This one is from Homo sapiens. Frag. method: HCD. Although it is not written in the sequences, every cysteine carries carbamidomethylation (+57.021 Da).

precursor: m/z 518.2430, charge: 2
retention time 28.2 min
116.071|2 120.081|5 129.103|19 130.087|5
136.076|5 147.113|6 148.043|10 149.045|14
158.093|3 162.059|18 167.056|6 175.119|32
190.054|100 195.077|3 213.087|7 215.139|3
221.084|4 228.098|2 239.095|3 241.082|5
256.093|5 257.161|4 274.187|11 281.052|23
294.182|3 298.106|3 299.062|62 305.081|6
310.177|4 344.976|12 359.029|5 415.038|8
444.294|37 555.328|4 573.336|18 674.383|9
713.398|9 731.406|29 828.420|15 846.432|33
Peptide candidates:
1) [+42.0106]-M[+15.9949]DGTEGLVR (99%)
Monoisotopic mass: 1034.4703 Da | Observed mass: 1034.471 Da
Labelled peaks:
116.071|2[unassigned] 120.081|5[unassigned] 129.103|19[unassigned] 130.087|5[unassigned]
136.076|5[unassigned] 147.113|6[unassigned] 148.043|10[unassigned] 149.045|14[unassigned]
158.093|3[y1-NH3+] 162.059|18[a1+] 167.056|6[unassigned] 175.119|32[y1+]
190.054|100[b1+] 195.077|3[unassigned] 213.087|7[unassigned] 215.139|3[unassigned]
221.084|4[unassigned] 228.098|2[unassigned] 239.095|3[unassigned] 241.082|5[b2-CH4SO+]
256.093|5[unassigned] 257.161|4[y2-NH3+] 274.187|11[y2+] 281.052|23[unassigned]
294.182|3[unassigned] 298.106|3[b3-CH4SO+] 299.062|62[unassigned] 305.081|6[b2+]
310.177|4[unassigned] 344.976|12[unassigned] 359.029|5[unassigned] 415.038|8[unassigned]
444.294|37[y4+] 555.328|4[y5-H2O+] 573.336|18[y5+] 674.383|9[y6+]
713.398|9[y7-H2O+] 731.406|29[y7+] 828.420|15[y8-H2O+] 846.432|33[y8+]